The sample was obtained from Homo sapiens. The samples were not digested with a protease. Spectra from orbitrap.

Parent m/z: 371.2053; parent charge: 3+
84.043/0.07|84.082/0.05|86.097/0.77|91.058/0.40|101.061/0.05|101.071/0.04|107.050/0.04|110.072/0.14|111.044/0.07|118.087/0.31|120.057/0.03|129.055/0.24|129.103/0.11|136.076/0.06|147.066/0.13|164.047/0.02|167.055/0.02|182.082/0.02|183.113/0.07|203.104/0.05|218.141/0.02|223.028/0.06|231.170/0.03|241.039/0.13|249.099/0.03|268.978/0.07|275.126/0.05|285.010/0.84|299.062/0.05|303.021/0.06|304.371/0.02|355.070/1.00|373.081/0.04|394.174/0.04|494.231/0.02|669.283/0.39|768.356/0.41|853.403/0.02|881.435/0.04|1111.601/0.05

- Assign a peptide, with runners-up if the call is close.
  HHHQEVILV, very high

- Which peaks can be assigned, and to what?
  immonium L/I (86.097); immonium Q (101.071); immonium H (110.072); y1 (118.087); y2 (231.170); b2 (275.126); b3-H2O (394.174); b5 (669.283); b6 (768.356); b7 (881.435); precursor (1111.601)

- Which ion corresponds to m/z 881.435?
  The peak at m/z 881.435 comes from b7, that is, the first 7 residues (HHHQEVI), charge 1+.

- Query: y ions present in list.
  y1 and y2.

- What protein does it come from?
  Transcriptional repressor protein YY1 (YY1, P25490), residues 98 to 106.